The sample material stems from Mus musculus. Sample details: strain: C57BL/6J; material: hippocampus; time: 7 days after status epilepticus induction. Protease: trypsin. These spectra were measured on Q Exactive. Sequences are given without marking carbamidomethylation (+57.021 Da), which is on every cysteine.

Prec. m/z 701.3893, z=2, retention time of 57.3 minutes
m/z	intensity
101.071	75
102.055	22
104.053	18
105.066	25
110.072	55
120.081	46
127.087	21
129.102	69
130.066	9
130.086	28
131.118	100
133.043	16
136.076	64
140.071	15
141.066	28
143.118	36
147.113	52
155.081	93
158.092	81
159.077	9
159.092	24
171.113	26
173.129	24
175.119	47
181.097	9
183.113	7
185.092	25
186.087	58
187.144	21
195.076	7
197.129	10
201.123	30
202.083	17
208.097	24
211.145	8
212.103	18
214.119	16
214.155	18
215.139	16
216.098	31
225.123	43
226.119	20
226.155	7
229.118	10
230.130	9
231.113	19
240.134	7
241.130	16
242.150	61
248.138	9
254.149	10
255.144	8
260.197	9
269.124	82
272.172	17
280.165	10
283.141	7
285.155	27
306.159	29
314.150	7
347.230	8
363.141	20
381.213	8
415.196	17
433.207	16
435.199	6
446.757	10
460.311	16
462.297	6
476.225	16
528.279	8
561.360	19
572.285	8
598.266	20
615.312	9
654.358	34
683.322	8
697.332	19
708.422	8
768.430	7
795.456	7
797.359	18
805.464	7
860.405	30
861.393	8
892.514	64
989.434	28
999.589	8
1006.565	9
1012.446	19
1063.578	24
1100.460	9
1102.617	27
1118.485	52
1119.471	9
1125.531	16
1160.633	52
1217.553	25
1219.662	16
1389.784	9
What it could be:
  IQPGNPSFTLSLK: 99%
PTMs: none
Calculated mass: 1400.7664 Da
Precursor mass error: -1.7 ppm
Matched intensity: 26%
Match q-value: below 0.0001
Taxon: Mus musculus
Ion assignments:
101.071 immonium Q
129.102 y1-H2O+
892.514 y8+
242.150 b2+
147.113 y1+
1160.633 y11+
120.081 immonium F
225.123 b2-NH3+
130.086 y1-NH3+
1063.578 y10+
561.360 y5+
214.155 a2+
460.311 y4+
446.757 y8++
260.197 y2+
1006.565 y9+
708.422 y6+
347.230 y3+
795.456 y7+
Probably mixed in: NAVEEYVYEMR (2+, m/z 701.82): y1+ 175.119, b2+ 186.087, b3+ 285.155, y2+ 306.159, y3+ 435.199, y4+ 598.266, y5+ 697.332, y7+ 989.434, y8+ 1118.485, y9+ 1217.553